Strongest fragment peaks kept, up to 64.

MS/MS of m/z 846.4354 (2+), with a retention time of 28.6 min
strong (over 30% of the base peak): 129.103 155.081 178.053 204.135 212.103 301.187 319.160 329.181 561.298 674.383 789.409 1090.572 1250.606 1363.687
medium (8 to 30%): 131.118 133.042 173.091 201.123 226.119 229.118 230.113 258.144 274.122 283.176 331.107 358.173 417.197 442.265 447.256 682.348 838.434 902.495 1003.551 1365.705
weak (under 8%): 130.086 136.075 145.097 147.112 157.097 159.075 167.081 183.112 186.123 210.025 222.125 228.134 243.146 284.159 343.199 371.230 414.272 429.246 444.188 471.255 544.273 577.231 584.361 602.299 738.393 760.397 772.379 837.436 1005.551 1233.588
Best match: ATGVLC(cam)STIDINKDGK (almost certain, 99%)
Mods: carbamidomethylation on C6 | Elemental formula: C70H122N20O26S | Precursor mass error: +0.2 ppm | Intensity explained: 83% | Neutral mass: 1690.856 Da | Residues whose order the peaks leave open: A1-T2
Annotated peaks: 129.103 [y1-H2O], 130.086 [y1-NH3], 133.042 [imm(C(cam))], 145.097 [a2], 147.112 [y1], 155.081 [b2-H2O], 157.097 [internal GV], 159.075 [internal TG], 173.091 [b2], 186.123 [y2-H2O], 201.123 [internal ID-CO], 204.135 [y2], 212.103 [b3-H2O], 228.134 [internal IN], 229.118 [internal ID], 230.113 [b3], 243.146 [internal NK], 258.144 [internal TGV], 274.122 [internal LC(cam)], 301.187 [a4], 319.160 [y3], 329.181 [b4], 358.173 [internal NKD], 371.230 [internal TGVL], 414.272 [a5], 417.197 [internal STID], 429.246 [y4-H2O], 442.265 [b5], 447.256 [y4], 471.255 [internal DINK], 544.273 [y5-NH3], 561.298 [y5], 602.299 [b6], 674.383 [y6], 682.348 [y12^2], 760.397 [y14^2], 789.409 [y7], 837.436 [precursor-H2O^2], 902.495 [y8], 1003.551 [y9], 1090.572 [y10], 1233.588 [y11-NH3], 1250.606 [y11], 1363.687 [y12]

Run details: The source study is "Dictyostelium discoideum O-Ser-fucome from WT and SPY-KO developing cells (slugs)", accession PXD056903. Origin (species): Dictyostelium discoideum. Experimental condition: strain: AX3; genotype: wild type; treatment: immunoprecipitation with anti-O-Ser-fucose antibody; extract: anti-FOS immunoprecipitate. Proteolysis: trypsin. Instrument: Q Exactive Plus (fragmentation by HCD).